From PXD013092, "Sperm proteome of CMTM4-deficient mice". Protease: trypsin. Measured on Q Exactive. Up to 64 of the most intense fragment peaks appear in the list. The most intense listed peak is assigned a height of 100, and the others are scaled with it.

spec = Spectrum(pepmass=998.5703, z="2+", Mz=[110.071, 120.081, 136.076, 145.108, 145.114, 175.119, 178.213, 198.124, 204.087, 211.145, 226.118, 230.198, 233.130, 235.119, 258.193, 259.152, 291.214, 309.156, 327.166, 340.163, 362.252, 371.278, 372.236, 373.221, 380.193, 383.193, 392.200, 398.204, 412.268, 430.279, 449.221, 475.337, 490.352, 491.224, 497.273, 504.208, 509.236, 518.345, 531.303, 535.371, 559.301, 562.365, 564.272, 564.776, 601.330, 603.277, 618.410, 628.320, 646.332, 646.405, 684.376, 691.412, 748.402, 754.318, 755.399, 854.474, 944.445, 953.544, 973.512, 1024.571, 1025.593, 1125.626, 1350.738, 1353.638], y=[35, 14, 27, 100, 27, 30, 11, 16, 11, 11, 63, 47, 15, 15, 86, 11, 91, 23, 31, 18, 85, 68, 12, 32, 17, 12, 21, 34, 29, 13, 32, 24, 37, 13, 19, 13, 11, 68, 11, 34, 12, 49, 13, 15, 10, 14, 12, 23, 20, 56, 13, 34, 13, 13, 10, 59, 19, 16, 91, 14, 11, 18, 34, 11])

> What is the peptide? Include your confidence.
[iTRAQ4plex]-ILFQPQTAVYESLAK[iTRAQ4plex]
Probability: 99%

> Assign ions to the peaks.
291.214 [y1 +K[iTRAQ4plex]], 362.252 [y2 +A], 475.337 [y3 +L], 562.365 [y4 +S], 691.412 [y5 +E], 854.474 [y6 +Y], 953.544 [y7 +V], 1024.571 [y8 +A], 1125.626 [y9 +T], 1350.738 [y11 +PQ], 258.193 [b1 +[iTRAQ4plex]-I], 371.278 [b2 +L], 518.345 [b3 +F], 646.405 [b4 +Q], 1025.593 [b8-H2O], 230.198 [a1], 490.352 [a3], 618.410 [a4], 198.124 [internal QP-CO], 226.118 [internal QP], 309.156 [internal PQT-H2O], 327.166 [internal PQT], 398.204 [internal PQTA], 497.273 [internal PQTAV], 120.081 [imm(F)], 136.076 [imm(Y)], 145.108 [whole tag]

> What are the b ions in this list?
b1, b2, b3 and b4.

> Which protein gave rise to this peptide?
SEC24 homolog D, COPII coat complex component (Sec24d, Q6NXL1), residues 609 to 623.